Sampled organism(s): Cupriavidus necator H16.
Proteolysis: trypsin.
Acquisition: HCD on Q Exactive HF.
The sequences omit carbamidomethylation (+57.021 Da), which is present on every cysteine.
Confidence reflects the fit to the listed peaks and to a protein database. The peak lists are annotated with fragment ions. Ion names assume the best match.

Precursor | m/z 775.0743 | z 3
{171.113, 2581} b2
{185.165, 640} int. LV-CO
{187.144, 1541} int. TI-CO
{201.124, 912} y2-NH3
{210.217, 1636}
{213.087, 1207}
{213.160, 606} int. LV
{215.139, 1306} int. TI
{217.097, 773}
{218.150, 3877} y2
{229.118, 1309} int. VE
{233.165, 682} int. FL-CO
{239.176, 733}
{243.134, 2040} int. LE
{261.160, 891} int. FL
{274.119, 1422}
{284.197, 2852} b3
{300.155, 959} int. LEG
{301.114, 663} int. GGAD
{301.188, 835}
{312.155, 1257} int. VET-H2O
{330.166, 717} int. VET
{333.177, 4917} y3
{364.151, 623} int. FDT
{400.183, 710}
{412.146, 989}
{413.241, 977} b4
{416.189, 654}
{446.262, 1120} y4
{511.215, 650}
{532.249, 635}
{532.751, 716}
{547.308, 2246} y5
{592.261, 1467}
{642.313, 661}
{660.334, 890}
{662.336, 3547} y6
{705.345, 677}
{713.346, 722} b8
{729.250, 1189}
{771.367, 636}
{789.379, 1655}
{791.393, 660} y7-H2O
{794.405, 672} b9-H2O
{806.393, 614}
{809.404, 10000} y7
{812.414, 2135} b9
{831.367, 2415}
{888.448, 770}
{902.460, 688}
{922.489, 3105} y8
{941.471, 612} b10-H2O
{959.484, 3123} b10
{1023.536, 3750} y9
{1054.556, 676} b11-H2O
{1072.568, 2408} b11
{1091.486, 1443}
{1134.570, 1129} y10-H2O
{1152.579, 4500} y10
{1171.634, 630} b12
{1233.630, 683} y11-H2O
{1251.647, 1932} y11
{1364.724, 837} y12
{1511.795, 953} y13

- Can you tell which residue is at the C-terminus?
  K = lysine.

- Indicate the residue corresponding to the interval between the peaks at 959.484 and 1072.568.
  gap=113.084; residue=leucine or isoleucine (L/I); residue mass=113.084

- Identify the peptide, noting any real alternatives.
  GLLEGGADVFLVETIFDTLN[Deamidated]AK (99%)

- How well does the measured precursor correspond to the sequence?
  The error is +0.7 ppm, given a calculated m/z of 775.0738.